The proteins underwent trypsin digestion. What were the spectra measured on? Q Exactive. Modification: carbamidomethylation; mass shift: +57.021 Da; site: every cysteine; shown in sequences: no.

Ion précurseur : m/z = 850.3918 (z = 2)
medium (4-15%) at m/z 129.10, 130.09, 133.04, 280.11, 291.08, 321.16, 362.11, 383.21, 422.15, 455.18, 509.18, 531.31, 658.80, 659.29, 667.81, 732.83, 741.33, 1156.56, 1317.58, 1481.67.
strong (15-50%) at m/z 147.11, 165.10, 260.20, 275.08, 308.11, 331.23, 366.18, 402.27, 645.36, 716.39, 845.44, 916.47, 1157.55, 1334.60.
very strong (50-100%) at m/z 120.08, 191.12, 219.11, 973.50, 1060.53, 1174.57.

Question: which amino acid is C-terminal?
Lysine, symbol K.

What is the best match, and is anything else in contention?
AFFCNSGAEANEAALK (prob. 99%)

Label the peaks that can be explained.
immonium F 120.08
y10 973.50
y12 1174.57
b2 219.11
y11 1060.53
a2 191.12
y8 845.44
y7 716.39
y13 1334.60
internal FC 308.11
y9 916.47
b3 366.18
y4 402.27
y3 331.23
y6 645.36
y1 147.11
y12-NH3 1157.55
y2 260.20
internal CN 275.08
immonium C(cam) 133.04
y13-NH3 1317.58
y14 1481.67
y5 531.31
internal CNS 362.11
y13-NH3^2+ 659.29
y14-NH3^2+ 732.83
internal FCN 422.15
internal FC-CO 280.11
y13^2+ 667.81
y1-NH3 130.09
y1-H2O 129.10
y13-H2O^2+ 658.80
internal FCNS 509.18
internal FFC 455.18
y12-H2O 1156.56
y14^2+ 741.33